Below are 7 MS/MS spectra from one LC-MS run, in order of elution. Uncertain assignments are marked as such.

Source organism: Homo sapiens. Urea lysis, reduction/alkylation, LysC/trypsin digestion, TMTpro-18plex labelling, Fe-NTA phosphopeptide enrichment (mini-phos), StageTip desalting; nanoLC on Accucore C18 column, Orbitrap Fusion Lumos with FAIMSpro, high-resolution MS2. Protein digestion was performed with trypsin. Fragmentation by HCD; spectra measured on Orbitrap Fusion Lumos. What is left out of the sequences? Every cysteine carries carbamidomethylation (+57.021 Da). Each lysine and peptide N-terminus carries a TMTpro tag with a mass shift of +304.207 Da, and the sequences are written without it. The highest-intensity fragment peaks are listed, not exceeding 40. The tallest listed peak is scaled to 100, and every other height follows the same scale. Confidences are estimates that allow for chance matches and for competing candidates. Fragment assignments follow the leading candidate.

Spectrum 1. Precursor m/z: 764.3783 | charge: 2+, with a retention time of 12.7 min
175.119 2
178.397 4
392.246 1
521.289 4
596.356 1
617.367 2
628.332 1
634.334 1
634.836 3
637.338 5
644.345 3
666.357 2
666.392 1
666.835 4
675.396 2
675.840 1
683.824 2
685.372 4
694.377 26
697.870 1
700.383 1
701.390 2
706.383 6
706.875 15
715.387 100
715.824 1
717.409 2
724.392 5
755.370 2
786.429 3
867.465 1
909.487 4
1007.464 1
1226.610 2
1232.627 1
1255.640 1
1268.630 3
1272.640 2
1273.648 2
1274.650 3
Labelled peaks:
y(1) 175.119
y(5) 644.345
y(8) 1007.464
b(1) 392.246
b(2) 521.289
b(4) 717.409
y(8)-H3PO4 909.487
b(5)-H3PO4 786.429
b(9)-H3PO4++ 628.332
p-H3PO4++ 715.387
p-H2O++ 755.370
Peptide call: SEPVS[Phospho]PSRER
Match probability: 98%
Alternatives: nothing close
Mods: phosphorylation on S5; Intensity explained: 54%; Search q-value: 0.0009; Source protein: Myocyte-specific enhancer factor 2D (MEF2D, Q14814)

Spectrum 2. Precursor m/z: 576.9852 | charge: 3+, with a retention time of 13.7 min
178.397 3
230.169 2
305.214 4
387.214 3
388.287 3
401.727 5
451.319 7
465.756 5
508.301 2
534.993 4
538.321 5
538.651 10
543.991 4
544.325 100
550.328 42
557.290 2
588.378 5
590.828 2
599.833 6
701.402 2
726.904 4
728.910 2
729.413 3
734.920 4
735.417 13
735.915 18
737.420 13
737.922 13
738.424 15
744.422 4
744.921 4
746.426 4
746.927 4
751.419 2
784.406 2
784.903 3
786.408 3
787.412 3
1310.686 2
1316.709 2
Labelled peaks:
y(1) 451.319
y(2) 588.378
b(5)-H3PO4++ 401.727
b(6)-H3PO4++ 465.756
b(8)-H3PO4++ 590.828
p-H3PO4+++ 544.325
intact tag 305.214
Peptide call: TNRGS[Phospho]QLHK
Match probability: 70%
Alternatives: T[Phospho]NRGSQLHK - 30%
The doubt is over which residue is modified.
Source protein: Phosphatidylinositol 4-kinase alpha (PI4KA, P42356)

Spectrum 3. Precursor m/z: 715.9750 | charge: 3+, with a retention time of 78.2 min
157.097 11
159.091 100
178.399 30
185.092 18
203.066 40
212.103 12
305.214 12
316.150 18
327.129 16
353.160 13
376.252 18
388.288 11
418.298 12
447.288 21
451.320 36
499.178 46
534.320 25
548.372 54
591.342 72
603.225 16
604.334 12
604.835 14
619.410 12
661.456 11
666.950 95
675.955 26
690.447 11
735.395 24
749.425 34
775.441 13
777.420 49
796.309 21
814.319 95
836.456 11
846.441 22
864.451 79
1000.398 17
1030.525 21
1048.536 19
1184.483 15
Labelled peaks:
b(1) 376.252
b(2) 447.288
b(3) 534.320
b(4) 591.342
b(5) 777.420
b(6) 864.451
b(8) 1048.536
y(2)-H3PO4 203.066
y(3)-H3PO4 316.150
y(6)-H3PO4 603.225
y(8)-H3PO4 814.319
y(9)-H3PO4 1000.398
y(11)-H3PO4 1184.483
b(6)-H2O 846.441
b(8)-H2O 1030.525
a(5) 749.425
a(6) 836.456
internal-SP-CO 157.097
internal-SP 185.092
internal-PN 212.103
internal-PND 327.129
internal-PNDGD 499.178
imm. W 159.091
intact tag 305.214
Peptide call: AASGWSPSWPNDGDLS[Phospho]D
Match probability: 99%
Alternatives: nothing close
Mods: phosphorylation on S16; Intensity explained: 67%; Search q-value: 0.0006; Source protein: FYVE, RhoGEF and PH domain-containing protein 2 (FGD2, Q7Z6J4)

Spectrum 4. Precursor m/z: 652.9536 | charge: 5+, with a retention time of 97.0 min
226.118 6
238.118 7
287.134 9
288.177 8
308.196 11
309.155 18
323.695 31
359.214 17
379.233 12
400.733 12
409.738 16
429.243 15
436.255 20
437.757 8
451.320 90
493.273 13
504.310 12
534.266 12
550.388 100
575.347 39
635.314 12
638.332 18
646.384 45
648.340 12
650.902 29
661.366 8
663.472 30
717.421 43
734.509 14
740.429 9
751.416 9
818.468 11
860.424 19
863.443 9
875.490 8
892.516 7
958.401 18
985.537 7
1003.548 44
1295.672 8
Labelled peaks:
y(1) 451.320
y(2) 550.388
y(3) 663.472
y(4) 734.509
y(10)++ 650.902
b(3) 504.310
b(4) 575.347
b(5) 646.384
b(6) 717.421
b(7) 818.468
b(8) 875.490
b(9) 1003.548
b(9)-H2O 985.537
internal-QP 226.118
internal-TGQ 287.134
internal-PPL 308.196
internal-APPL 379.233
internal-PPLAG 436.255
Peptide call: GAAAAATGQPGTAPAGT[Phospho]PGAPPLAGMAIVK
Match probability: 65%
Alternatives: GAAAAATGQPGT[Phospho]APAGTPGAPPLAGMAIVK - 25%
The doubt is over which residue is modified.
Source protein: Transcription intermediary factor 1-beta (TRIM28, Q13263)

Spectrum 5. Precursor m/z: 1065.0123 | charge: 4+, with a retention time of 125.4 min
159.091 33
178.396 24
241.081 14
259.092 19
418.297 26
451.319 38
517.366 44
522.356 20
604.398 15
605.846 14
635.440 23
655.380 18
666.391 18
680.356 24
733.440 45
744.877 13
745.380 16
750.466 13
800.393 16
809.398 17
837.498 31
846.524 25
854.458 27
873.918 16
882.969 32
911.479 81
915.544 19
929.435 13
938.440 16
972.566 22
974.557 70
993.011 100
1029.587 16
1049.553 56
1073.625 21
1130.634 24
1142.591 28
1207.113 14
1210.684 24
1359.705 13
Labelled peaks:
y(1) 451.319
y(2) 522.356
y(3) 635.440
y(4) 750.466
y(5) 837.498
y(6) 974.557
y(7) 1073.625
y(8) 1210.684
y(8)++ 605.846
y(9)++ 655.380
y(12)++ 854.458
y(13)++ 882.969
y(14)++ 911.479
y(15)++ 993.011
y(16)++ 1049.553
y(17)++ 1142.591
y(18)++ 1207.113
b(1) 418.297
b(2) 517.366
b(3) 604.398
b(4) 733.440
b(5) 846.524
b(6)-H3PO4 915.544
b(7)-H3PO4 972.566
b(8)-H3PO4 1029.587
b(9)-H3PO4 1130.634
b(12)-H3PO4 1359.705
internal-EE-H2O 241.081
internal-EE 259.092
imm. W 159.091
Peptide call: LVSELS[Phospho]GGTGGDEEEEWLYGGPWDVHVHSDLAK
Match probability: 95%
Alternatives: nothing close
Mods: phosphorylation on S6; Intensity explained: 84%; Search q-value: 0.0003; Source protein: Pre-mRNA 3'-end-processing factor FIP1 (FIP1L1, Q6UN15)

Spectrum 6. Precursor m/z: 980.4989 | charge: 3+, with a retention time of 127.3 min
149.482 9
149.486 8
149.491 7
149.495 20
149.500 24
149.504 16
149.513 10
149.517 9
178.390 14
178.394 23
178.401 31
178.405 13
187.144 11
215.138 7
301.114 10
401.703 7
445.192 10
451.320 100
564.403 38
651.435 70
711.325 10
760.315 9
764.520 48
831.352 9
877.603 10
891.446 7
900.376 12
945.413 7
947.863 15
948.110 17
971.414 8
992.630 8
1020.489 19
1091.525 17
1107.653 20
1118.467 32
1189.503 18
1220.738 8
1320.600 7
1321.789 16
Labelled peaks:
y(1) 451.320
y(2) 564.403
y(3) 651.435
y(4) 764.520
y(5) 877.603
y(6) 992.630
y(7) 1107.653
y(8) 1220.738
y(9) 1321.789
b(5) 831.352
b(8) 1118.467
b(9) 1189.503
b(6)-H2O 900.376
b(7)-H3PO4 891.446
b(7)-H2O 971.414
b(8)-H3PO4 1020.489
b(9)-H3PO4 1091.525
b(12)-H3PO4 1320.600
internal-TL-CO 187.144
internal-TL 215.138
internal-AGGD 301.114
internal-TLDD 445.192
Peptide call: SAS[Phospho]SNSAEAGGDTVTLDDILSLK
Match probability: 45%
Alternatives: SASS[Phospho]NSAEAGGDTVTLDDILSLK - 35%; S[Phospho]ASSNSAEAGGDTVTLDDILSLK - 15%
The doubt is over which residue is modified.
Source protein: Transcription factor 20 (TCF20, Q9UGU0)

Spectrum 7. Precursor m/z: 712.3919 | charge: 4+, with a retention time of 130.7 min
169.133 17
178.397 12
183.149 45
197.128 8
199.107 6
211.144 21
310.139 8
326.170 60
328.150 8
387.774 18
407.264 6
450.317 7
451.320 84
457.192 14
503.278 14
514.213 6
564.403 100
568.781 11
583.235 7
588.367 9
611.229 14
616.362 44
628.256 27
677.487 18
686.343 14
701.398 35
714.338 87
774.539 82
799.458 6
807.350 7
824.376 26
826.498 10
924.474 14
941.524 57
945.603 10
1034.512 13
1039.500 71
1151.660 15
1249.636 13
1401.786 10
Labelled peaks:
y(1) 451.320
y(2) 564.403
y(3) 677.487
y(4) 774.539
y(4)++ 387.774
y(6) 945.603
y(10) 1401.786
y(10)++ 701.398
y(12)++ 799.458
b(3) 714.338
b(5) 924.474
b(6) 1039.500
b(8) 1249.636
b(2)-H3PO4 503.278
b(3)-H3PO4 616.362
b(5)-H3PO4 826.498
b(6)-H3PO4 941.524
b(8)-H3PO4 1151.660
a(3) 686.343
internal-PV-CO 169.133
internal-LP-CO 183.149
internal-PV 197.128
internal-PT 199.107
internal-LP 211.144
internal-PTE-H2O 310.139
internal-PLD 326.170
internal-PTE 328.150
internal-PLPV 407.264
internal-PTEE 457.192
internal-PTEEG 514.213
internal-PTEEGN 628.256
Peptide call: S[Phospho]ELPLDPLPVPTEEGNPLLK
Match probability: 99%
Alternatives: nothing close
Mods: phosphorylation on S1; Intensity explained: 90%; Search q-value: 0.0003; Source protein: Neutral amino acid transporter B(0) (SLC1A5, Q15758)